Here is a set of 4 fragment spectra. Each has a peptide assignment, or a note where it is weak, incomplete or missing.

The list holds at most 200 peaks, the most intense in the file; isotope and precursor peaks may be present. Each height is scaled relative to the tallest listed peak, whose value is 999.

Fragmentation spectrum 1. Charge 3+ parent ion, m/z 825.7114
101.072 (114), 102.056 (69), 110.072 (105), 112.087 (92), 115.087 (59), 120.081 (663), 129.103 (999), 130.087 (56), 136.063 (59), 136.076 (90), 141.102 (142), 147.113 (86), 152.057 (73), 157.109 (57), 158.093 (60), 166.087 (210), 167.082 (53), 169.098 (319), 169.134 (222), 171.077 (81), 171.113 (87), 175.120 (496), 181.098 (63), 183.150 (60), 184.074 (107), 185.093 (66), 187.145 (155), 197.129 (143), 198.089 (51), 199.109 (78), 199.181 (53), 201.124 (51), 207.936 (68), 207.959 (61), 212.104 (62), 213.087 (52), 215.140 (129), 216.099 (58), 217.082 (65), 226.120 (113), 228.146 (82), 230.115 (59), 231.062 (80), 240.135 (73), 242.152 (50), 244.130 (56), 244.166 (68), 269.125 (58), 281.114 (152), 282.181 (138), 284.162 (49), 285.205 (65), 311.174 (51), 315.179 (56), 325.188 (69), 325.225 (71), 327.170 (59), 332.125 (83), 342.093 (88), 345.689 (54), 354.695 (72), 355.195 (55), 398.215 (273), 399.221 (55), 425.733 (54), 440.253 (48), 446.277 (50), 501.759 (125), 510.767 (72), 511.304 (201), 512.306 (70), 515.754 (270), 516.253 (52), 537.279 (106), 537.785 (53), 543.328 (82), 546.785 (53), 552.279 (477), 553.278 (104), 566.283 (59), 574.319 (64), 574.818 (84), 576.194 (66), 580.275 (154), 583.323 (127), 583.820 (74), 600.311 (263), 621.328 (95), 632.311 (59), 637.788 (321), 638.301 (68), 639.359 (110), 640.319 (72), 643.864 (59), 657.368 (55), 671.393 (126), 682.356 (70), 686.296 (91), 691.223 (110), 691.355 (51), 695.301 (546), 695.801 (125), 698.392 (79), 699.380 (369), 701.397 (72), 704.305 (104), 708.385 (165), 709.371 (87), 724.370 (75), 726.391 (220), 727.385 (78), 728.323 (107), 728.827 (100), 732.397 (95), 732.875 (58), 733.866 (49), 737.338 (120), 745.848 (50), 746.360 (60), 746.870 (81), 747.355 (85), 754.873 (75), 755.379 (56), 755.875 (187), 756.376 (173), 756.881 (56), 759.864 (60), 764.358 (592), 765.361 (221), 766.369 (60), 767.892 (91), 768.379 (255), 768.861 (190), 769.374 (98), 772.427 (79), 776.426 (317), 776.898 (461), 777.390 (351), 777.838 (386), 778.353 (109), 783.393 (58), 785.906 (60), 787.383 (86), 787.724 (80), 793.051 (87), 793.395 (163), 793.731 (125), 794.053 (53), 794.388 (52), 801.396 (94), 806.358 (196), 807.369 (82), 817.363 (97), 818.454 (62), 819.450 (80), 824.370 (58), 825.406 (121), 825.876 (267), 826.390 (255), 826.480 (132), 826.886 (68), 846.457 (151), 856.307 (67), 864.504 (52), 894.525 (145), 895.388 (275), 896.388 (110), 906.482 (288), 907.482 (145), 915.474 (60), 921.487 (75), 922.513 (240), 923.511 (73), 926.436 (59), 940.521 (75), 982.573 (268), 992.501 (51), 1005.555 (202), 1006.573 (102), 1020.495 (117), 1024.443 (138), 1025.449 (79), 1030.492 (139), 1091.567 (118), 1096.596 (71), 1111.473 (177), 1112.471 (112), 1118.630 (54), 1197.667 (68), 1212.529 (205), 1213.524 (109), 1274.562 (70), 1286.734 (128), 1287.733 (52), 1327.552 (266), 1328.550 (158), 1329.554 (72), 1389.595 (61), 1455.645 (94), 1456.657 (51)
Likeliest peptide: RAS(+79.97)TIQSPVKDTSEMPDTFER [60%]; or RAST(+79.97)IQSPVKDTSEMPDTFER [40%]
Measured neutral mass: 2474.112 Da
Assignments, assuming the first: 101.072: imm Q, 102.056: imm E, 112.087: imm R-NH3, 120.081: imm F, 157.109: y1-H2O, 158.093: y1-NH3, 175.120: y1, 226.120: y3++, 228.146: b2, 284.162: int SPV, 325.225: int PVK, 398.215: b4-H3PO4, 399.221: b4-H3PO4 iso1, 440.253: int PVKD, 511.304: b5-H3PO4, 512.306: b5-H3PO4 iso1, 552.279: y4, 553.278: y4 iso1, 566.283: b10-NH3++, 583.323: b11-H3PO4++, 583.820: b11-H3PO4++ iso1, 632.311: b11++, 639.359: b6-H3PO4, 726.391: b7-H3PO4, 727.385: b7-H3PO4 iso1, 728.323: y12++, 728.827: y12++ iso1, 737.338: b6, 746.360: y6-H2O, 764.358: y6, 765.361: y6 iso1, 766.369: y6 iso2, 768.861: y13-H2O++, 769.374: y13-H2O++ iso1, 793.051: p-H3PO4+++, 793.395: p-H3PO4+++ iso1, 793.731: p-H3PO4+++ iso2, 794.053: p-H3PO4+++ iso3, 806.358: b7-H2O, 807.369: b7-H2O iso1, 895.388: y7, 896.388: y7 iso1, 922.513: b9-H3PO4, 923.511: b9-H3PO4 iso1, 992.501: a9, 1020.495: b9, 1024.443: y8, 1025.449: y8 iso1, 1111.473: y9, 1112.471: y9 iso1, 1212.529: y10, 1213.524: y10 iso1, 1327.552: y11, 1328.550: y11 iso1, 1329.554: y11 iso2, 1455.645: y12, 1456.657: y12 iso1

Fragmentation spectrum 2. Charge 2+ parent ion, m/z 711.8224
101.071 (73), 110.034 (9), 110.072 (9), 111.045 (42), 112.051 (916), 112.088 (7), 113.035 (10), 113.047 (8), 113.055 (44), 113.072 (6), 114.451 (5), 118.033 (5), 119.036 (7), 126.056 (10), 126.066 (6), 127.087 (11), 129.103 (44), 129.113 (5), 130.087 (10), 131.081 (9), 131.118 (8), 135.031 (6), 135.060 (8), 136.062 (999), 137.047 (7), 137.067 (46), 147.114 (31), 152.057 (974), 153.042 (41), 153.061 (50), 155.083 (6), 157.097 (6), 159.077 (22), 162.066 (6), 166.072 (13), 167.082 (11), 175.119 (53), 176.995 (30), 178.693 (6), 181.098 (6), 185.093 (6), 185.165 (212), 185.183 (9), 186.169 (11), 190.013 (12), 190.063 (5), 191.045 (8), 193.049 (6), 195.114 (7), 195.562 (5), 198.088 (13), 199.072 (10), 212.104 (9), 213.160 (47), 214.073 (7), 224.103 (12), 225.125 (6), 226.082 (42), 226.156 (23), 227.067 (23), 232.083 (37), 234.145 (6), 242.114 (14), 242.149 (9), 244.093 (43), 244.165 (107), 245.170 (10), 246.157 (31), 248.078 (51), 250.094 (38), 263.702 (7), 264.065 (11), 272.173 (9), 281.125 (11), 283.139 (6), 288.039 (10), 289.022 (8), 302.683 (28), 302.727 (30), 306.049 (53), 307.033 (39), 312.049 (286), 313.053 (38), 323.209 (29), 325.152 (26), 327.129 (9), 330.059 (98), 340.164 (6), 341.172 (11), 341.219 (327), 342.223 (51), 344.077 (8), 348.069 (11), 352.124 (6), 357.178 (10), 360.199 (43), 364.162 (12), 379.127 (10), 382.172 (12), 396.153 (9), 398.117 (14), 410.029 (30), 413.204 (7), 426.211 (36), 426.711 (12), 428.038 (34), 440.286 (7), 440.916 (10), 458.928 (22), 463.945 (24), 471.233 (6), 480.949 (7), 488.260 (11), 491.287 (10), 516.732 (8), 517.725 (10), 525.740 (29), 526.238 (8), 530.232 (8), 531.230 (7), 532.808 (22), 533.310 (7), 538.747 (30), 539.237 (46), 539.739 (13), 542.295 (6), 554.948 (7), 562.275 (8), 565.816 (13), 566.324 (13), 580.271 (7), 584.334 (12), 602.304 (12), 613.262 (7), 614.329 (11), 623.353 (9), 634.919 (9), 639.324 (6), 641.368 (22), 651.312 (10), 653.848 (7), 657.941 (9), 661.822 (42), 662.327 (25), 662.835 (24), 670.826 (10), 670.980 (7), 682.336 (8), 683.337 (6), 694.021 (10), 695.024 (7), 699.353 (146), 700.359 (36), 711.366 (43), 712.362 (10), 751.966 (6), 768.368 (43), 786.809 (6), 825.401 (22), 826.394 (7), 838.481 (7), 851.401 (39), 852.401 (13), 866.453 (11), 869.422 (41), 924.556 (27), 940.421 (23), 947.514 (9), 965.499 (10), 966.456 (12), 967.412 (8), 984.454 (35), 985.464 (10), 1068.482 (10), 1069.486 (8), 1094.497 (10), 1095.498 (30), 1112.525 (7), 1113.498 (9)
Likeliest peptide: VIQDTS(+79.97)PNQNAR [90%]; or VIQDT(+79.97)SPNQNAR [10%]
Calculated mass: 1421.6300 Da
Bond coverage: 8 of 11
Measured neutral mass: 1421.630 Da
Assignments, assuming the first: 101.071: imm Q, 112.088: imm R-NH3, 129.113: imm R, 175.119: y1, 185.165: a2, 186.169: a2 iso1, 213.160: b2, 246.157: y2, 323.209: b3-H2O, 341.219: b3, 342.223: b3 iso1, 360.199: y3, 471.233: y4-NH3, 488.260: y4, 602.304: y5, 699.353: y6, 700.359: y6 iso1, 768.368: y7-H3PO4, 869.422: y8-H3PO4, 984.454: y9-H3PO4, 985.464: y9-H3PO4 iso1

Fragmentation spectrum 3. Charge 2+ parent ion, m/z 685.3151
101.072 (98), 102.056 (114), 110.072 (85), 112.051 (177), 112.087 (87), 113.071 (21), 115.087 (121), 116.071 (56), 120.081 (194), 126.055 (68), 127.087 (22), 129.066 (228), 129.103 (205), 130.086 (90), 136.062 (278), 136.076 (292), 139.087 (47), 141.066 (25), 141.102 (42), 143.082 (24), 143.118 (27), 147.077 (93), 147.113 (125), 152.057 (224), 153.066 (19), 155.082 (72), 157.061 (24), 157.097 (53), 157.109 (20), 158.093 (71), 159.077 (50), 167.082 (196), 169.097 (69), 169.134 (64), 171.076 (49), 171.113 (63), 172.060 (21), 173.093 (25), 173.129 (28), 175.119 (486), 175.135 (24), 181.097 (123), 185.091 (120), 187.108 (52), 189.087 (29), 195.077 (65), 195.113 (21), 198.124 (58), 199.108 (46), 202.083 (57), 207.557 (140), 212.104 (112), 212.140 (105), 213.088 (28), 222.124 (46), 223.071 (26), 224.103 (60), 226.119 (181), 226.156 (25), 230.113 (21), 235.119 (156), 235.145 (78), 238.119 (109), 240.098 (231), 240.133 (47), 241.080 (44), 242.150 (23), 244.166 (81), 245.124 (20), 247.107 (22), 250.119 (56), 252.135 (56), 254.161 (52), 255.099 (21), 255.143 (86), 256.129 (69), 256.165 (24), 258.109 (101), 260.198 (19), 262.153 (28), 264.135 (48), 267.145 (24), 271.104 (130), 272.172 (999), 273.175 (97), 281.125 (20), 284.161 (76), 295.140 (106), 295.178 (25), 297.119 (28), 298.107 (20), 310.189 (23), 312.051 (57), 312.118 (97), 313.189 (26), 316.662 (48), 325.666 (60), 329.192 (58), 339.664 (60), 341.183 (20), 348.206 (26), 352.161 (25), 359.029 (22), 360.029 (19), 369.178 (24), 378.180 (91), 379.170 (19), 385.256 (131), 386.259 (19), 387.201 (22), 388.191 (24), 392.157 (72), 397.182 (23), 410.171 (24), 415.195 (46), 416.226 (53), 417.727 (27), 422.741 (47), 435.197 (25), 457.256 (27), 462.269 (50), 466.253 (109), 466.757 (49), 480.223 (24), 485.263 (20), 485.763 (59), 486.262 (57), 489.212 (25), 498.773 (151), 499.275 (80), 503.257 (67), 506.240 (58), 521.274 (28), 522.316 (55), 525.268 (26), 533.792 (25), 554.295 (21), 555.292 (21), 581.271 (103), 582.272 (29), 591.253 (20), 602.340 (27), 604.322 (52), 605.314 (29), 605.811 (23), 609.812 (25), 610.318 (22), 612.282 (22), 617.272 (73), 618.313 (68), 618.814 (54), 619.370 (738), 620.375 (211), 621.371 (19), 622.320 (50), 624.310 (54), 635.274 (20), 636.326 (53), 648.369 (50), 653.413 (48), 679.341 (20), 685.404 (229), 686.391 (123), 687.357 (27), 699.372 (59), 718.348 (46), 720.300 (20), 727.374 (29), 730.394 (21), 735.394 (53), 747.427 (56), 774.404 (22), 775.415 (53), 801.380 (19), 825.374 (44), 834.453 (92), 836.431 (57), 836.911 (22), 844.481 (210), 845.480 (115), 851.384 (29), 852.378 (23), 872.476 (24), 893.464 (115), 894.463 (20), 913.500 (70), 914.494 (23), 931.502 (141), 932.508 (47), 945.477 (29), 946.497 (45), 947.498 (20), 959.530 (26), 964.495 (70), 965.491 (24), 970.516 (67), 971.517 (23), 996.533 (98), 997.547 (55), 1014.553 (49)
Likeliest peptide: EQTS(+79.97)PQPHIPR [60%]; or EQT(+79.97)SPQPHIPR [40%]
Measured neutral mass: 1368.616 Da
Assignments, assuming the first: 101.072: imm Q, 102.056: a1, 110.072: imm H, 112.087: imm R-NH3, 157.109: y1-H2O, 158.093: y1-NH3, 175.119: y1, 230.113: a2, 240.098: b2-H2O, 241.080: b2-NH3, 254.161: y2-H2O, 255.143: y2-NH3, 258.109: b2, 272.172: y2, 273.175: y2 iso1, 310.189: y5++, 348.206: int PHI, 385.256: y3, 386.259: y3 iso1, 422.741: y7++, 457.256: y8-H3PO4++, 506.240: y8++, 522.316: y4, 602.340: y5-NH3, 612.282: y10-NH3++, 619.370: y5, 620.375: y5 iso1, 621.371: y5 iso2, 636.326: p-H3PO4++, 730.394: y6-NH3, 747.427: y6, 844.481: y7, 845.480: y7 iso1, 913.500: y8-H3PO4, 914.494: y8-H3PO4 iso1, 1014.553: y9-H3PO4

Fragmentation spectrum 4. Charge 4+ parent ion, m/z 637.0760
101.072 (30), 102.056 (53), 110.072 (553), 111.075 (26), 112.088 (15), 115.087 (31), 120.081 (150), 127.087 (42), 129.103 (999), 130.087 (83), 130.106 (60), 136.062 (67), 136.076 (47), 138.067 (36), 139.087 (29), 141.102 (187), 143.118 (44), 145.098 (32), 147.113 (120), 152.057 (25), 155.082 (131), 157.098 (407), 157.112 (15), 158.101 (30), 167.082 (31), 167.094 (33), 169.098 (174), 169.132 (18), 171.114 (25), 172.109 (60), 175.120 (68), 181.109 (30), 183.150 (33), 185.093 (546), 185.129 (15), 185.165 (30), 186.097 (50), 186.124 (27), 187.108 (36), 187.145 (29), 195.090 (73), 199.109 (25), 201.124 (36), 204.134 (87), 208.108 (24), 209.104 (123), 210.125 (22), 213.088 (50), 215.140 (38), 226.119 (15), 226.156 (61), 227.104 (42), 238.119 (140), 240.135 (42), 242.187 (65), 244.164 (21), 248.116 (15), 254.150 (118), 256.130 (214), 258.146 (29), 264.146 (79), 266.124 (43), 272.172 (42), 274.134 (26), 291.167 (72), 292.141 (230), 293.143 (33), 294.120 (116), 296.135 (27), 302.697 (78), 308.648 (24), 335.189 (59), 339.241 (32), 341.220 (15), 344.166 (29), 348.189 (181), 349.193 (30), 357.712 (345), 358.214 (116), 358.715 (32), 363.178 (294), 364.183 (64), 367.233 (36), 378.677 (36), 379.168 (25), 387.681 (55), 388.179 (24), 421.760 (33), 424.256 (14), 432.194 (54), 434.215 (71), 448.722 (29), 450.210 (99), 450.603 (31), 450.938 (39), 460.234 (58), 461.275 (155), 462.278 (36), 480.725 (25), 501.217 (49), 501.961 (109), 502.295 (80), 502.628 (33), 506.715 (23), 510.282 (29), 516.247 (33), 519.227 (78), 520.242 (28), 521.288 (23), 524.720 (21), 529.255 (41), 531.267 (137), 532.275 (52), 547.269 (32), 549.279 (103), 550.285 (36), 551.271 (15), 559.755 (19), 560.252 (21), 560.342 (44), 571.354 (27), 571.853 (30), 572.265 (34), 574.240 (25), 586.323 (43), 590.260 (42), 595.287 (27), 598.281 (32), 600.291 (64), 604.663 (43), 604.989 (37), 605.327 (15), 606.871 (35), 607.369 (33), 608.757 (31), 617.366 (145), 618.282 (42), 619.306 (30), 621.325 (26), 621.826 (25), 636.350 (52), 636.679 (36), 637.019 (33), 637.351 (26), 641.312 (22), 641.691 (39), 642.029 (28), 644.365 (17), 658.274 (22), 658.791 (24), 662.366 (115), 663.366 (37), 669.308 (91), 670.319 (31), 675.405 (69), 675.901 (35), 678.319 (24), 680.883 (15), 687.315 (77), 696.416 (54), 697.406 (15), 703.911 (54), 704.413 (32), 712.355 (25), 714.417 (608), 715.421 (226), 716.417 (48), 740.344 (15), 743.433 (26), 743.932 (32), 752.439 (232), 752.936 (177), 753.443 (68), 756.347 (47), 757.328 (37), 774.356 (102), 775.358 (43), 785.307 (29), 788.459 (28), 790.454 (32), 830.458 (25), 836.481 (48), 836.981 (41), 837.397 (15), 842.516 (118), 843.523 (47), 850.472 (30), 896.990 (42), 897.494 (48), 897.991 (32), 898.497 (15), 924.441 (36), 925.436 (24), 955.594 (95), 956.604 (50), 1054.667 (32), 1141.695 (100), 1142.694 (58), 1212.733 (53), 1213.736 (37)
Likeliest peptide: unknown
Measured neutral mass: 2544.275 Da

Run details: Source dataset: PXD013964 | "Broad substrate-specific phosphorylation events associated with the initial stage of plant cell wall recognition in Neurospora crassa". This sample is of Neurospora crassa origin. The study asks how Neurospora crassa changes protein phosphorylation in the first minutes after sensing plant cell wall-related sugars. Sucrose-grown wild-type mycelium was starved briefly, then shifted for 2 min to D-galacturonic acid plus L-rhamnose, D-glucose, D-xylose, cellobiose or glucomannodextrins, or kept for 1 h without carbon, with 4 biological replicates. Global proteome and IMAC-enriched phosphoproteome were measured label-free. Spectrometer: Q Exactive.